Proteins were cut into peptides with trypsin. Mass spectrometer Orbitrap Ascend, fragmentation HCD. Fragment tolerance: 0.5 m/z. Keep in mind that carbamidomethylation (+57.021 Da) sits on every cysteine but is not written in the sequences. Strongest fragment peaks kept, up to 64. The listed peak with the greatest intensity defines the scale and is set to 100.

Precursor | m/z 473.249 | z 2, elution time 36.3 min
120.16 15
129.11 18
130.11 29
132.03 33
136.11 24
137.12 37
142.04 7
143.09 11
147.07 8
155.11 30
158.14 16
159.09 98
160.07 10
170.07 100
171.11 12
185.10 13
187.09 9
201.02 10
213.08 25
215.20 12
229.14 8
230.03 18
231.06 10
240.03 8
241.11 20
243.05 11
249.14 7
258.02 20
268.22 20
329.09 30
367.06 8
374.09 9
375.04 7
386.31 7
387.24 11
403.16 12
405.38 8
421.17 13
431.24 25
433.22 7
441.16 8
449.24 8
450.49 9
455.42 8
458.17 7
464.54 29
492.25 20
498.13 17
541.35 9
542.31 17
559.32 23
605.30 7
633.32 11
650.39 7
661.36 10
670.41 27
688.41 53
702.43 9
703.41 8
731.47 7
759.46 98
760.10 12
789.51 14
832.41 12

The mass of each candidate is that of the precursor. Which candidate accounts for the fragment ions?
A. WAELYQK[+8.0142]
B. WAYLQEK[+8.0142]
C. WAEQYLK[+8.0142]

Which one? C, WAEQYLK[+8.0142]. b and y ions matched in the spectrum: 6 for A, 5 for B and 8 for C.

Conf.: 99%
Explained peaks: 155.11 [y1]; 268.22 [y2]; 431.24 [y3]; 559.32 [y4]; 688.41 [y5]; 759.46 [y6]; 258.02 [b2]; 387.24 [b3]; 137.12 [y1-H2O]; 542.31 [y4-NH3]; 240.03 [b2-H2O]; 498.13 [b4-NH3]; 230.03 [a2]; 136.11 [immonium Y]